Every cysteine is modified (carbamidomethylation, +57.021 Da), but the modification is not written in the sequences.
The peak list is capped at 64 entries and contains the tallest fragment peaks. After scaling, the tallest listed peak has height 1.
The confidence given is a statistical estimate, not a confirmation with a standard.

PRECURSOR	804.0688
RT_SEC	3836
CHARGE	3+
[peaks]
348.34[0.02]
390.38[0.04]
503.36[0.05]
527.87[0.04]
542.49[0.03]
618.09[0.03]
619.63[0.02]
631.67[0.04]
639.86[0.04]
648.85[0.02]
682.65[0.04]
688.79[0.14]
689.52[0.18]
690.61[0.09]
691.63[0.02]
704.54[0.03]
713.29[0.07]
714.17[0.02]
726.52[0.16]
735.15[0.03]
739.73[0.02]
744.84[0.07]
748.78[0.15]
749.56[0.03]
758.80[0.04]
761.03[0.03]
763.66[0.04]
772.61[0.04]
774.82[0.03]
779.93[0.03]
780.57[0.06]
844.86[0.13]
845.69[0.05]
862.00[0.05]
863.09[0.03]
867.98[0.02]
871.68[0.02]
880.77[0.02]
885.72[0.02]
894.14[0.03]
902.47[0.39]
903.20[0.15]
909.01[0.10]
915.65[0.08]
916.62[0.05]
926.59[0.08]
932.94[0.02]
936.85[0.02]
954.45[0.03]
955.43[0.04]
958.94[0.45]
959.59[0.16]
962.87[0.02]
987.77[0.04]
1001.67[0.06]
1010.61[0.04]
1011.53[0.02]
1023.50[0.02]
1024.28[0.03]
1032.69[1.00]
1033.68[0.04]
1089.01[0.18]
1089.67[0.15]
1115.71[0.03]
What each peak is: no assignments
Possible sequences: unassigned

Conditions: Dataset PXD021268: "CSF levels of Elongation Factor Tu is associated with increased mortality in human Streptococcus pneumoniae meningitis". Organism(s): Homo sapiens. Sample details: material: cerebrospinal fluid; clinical group: pneumococcal meningitis; time: hospital admission, before antibiotics. The digestion used trypsin. MS/MS on LTQ Orbitrap, fragmentation by CID. Low-resolution MS/MS; allow 0.5 m/z on fragment masses.